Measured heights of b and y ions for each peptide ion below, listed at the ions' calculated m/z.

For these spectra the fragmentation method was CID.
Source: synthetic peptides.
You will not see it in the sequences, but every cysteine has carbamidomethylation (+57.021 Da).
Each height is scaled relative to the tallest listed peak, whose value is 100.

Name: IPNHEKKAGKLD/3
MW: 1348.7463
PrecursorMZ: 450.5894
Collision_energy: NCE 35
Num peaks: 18
211.144 1 b2
316.192 7 y6++
360.195 3 b6++
375.224 4 y3
380.240 29 y7++
424.243 7 b7++
432.245 5 y4
444.761 4 y8++
459.761 1 b8++
503.282 11 y5
513.291 10 y9++
552.320 16 b10++
570.312 21 y10++
591.289 12 b5
608.862 7 b11++
618.838 100 y11++
631.377 4 y6
719.383 4 b6

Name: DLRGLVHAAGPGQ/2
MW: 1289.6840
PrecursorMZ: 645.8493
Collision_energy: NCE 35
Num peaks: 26
204.098 3 y2
301.151 26 y3
358.172 29 y4
385.219 4 b3
396.230 5 b7++
429.209 17 y5
431.748 7 b8++
442.241 1 b4
453.743 1 y10++
467.267 8 b9++
495.778 15 b10++
500.246 20 y6
531.794 6 y11++
544.304 5 b11++
555.325 13 b5
572.815 26 b12++
588.336 100 y12++
637.305 64 y7
654.393 25 b6
736.374 8 y8
791.452 40 b7
862.489 41 b8
906.479 7 y10
933.526 58 b9
990.548 36 b10
1144.622 3 b12

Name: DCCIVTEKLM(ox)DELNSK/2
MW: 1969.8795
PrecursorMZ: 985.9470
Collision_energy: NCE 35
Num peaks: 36
348.188 8 y3
436.096 16 b3
461.272 9 y4
549.180 16 b4
560.262 2 b9++
590.314 71 y5
633.780 3 b10++
648.248 15 b5
662.327 2 y11++
691.293 2 b11++
705.341 19 y6
711.861 6 y12++
749.296 7 b6
768.403 4 y13++
812.357 2 b13++
848.418 11 y14++
852.377 20 y7
869.378 6 b14++
878.338 14 b7
912.894 11 b15++
928.434 100 y15++
965.461 45 y8
1006.433 3 b8
1093.556 37 y9
1119.517 20 b9
1222.598 23 y10
1266.553 15 b10
1323.646 52 y11
1381.580 59 b11
1422.714 34 y12
1510.622 9 b12
1535.799 7 y13
1623.706 9 b13
1695.829 2 y14
1737.749 5 b14
1824.781 2 b15

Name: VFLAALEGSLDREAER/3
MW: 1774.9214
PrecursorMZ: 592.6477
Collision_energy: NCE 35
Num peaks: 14
247.144 16 b2
360.228 7 b3
431.265 4 b4
488.246 2 y8++
502.302 4 b5
516.757 9 y9++
581.278 9 y10++
615.386 2 b6
637.820 16 y11++
673.339 20 y12++
708.857 52 y13++
744.429 3 b7
765.400 100 y14++
838.934 15 y15++